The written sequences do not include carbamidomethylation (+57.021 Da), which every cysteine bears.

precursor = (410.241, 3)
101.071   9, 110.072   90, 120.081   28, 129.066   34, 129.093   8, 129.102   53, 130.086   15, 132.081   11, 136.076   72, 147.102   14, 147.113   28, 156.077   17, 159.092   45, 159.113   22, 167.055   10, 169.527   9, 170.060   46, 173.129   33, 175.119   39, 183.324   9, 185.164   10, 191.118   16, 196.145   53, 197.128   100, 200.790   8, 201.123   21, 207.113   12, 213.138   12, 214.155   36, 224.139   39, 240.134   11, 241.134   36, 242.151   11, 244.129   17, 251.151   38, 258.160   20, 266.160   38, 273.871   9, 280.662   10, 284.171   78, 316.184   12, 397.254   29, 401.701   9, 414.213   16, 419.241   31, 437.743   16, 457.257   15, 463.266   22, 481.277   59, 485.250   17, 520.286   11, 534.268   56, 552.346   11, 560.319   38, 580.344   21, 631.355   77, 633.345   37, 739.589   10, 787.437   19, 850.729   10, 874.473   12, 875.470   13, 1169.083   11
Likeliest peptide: QILSGVAYLHK, 99%
Modifications: none
Matched intensity: 48%
Bond coverage: 8 of 10
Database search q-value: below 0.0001
Protein match: Protein kinase domain-containing protein (CHLRE_10g457700v5, A0A2K3DBM5)
Protein positions: 132-142
Taxon: Chlamydomonas reinhardtii
Observed mass: 1227.701 Da
Peaks accounted for: 110.072 is H immonium, 284.171 is y2, 631.355 is y5, 136.076 is Y immonium, 481.277 is b5-H2O, 129.102 is y1-H2O, 224.139 is b2-H2O, 266.160 is y2-H2O, 560.319 is y4, 214.155 is a2, 397.254 is y3, 147.113 is y1, 580.344 is b6-H2O, 787.437 is y7, 244.129 is int SGV, 485.250 is int AYLH, 414.213 is int YLH, 437.743 is y8^2, 130.086 is y1-NH3, 875.470 is y8 isotope, 874.473 is y8, 316.184 is y5^2, 242.151 is b2, 280.662 is y4^2, 101.071 is a1

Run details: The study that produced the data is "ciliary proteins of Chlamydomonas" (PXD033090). Sample origin: Chlamydomonas reinhardtii. The study asks how different transition zone proteins control the protein composition of cilia in Chlamydomonas reinhardtii. Cilia were isolated from wild type and three transition zone mutants (tctn1, cep290, nphp4) and profiled by label-free proteomics. Conditions of this sample: strain: 21gr (CC-1690, mt+); genotype: wild type; material: cilia. Digestion: trypsin. Mass spectrometer Q Exactive HF, fragmentation HCD.